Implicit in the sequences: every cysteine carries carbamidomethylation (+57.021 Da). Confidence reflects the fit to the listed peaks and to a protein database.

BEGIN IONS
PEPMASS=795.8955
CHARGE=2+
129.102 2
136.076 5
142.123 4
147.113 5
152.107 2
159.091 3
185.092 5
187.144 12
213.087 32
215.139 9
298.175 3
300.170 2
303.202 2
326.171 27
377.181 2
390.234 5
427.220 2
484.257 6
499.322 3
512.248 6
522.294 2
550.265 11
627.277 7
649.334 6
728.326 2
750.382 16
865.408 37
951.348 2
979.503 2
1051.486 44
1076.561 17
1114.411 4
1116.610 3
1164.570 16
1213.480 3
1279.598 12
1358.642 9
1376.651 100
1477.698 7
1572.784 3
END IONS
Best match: LTPDLWDTVCSGVK
Assignment confidence: high, 99%
Other candidates: none in contention
PTMs: only the fixed ones; Bond coverage: 12 of 13; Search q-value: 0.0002; Residues the ladder does not order: G12-V13
Peak labels:
mz,ion
147.113,y1
303.202,y3
390.234,y4
550.265,y5
649.334,y6
750.382,y7
865.408,y8
1051.486,y9
1164.570,y10
1279.598,y11
1376.651,y12
1477.698,y13
215.139,b2
427.220,b4
129.102,y1-H2O
1358.642,y12-H2O
522.294,b5-H2O
187.144,a2
185.092,PD-CO internal
213.087,PD internal
300.170,LW internal
326.171,PDL internal
512.248,PDLW internal
627.277,PDLWD internal
728.326,PDLWDT internal
159.091,W immonium

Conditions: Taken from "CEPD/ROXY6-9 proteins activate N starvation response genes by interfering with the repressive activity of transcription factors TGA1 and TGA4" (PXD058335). The sample was prepared from Arabidopsis thaliana. Sample conditions: strain: Col-0; material: root; treatment: biotin 150 µM, 1 h; extract: streptavidin pull-down of biotinylated proteins. The peptides result from digestion with trypsin. Instrument used: Q Exactive HF. Note that fragments of known charge are reported as if singly charged.